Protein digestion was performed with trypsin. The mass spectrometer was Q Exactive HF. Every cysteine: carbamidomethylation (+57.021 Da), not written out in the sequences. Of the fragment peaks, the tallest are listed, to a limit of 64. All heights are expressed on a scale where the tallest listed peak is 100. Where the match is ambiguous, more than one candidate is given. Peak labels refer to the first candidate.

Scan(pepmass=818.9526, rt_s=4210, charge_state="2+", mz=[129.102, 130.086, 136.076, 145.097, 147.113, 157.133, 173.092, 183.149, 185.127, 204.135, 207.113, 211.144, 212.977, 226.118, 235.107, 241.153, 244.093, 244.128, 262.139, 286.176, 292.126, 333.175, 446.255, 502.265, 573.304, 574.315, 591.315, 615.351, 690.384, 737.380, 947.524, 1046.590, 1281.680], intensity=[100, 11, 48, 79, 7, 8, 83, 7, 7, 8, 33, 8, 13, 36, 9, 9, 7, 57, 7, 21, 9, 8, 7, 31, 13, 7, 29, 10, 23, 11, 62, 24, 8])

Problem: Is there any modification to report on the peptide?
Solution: No, none to report.

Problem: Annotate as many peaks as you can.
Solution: y1-H2O at 129.102 | y1-NH3 at 130.086 | immonium Y at 136.076 | y1 at 147.113 | internal IA-CO at 157.133 | internal PI-CO at 183.149 | internal IA at 185.127 | a2 at 207.113 | internal PI at 211.144 | b2 at 235.107 | y2-H2O at 244.128 | y2 at 262.139 | internal YQ at 292.126 | y3 at 333.175 | y4 at 446.255 | internal PIYQ at 502.265 | b5-H2O at 573.304 | y5 at 574.315 | b5 at 591.315 | internal PIYQI at 615.351 | b6 at 690.384 | y6 at 737.380 | y8 at 947.524 | y9 at 1046.590

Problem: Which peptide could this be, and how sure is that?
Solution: {"AYDKLVPIYQIADK": "secure, 99%"}